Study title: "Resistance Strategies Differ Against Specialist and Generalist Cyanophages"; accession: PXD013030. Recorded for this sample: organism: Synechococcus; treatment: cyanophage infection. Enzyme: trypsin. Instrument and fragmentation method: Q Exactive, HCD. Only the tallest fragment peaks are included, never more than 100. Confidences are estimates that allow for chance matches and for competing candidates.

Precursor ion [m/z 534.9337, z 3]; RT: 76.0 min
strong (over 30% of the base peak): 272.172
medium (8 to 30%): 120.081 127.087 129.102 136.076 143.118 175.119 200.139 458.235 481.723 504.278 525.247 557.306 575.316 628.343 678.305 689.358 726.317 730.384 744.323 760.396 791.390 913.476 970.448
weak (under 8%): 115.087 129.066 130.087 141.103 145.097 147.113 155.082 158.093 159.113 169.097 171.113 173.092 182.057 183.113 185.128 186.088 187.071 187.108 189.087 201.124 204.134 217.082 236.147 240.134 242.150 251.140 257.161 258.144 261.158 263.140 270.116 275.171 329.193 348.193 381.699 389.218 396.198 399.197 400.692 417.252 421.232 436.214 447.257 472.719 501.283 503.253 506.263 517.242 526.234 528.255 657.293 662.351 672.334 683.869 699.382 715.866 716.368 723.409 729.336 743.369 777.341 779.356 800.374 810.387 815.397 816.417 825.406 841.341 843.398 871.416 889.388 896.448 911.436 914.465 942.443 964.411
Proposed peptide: GRDQAESVANASLER
Confidence in the match: 99%
Competing matches: none
Molecular formula: C63H107N23O26 | Monoisotopic mass: 1601.7758 Da | Mass error: +2.2 ppm | Matched intensity: 23% | Bond coverage: 8 of 14 | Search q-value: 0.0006 | Precursor neutral mass: 1601.779 Da | Order taken from the database: G1-A5, S12-E14
Fragment annotation:
- 175.119: y1
- 504.278: y4
- 575.316: y5
- 689.358: y6
- 760.396: y7
- 528.255: b5
- 657.293: b6
- 744.323: b7
- 843.398: b8
- 158.093: y1-NH3
- 557.306: y5-H2O
- 672.334: y6-NH3
- 743.369: y7-NH3
- 421.232: y8-H2O++
- 726.317: b7-H2O
- 815.397: a8
- 240.134: internal SVA-H2O
- 258.144: internal SVA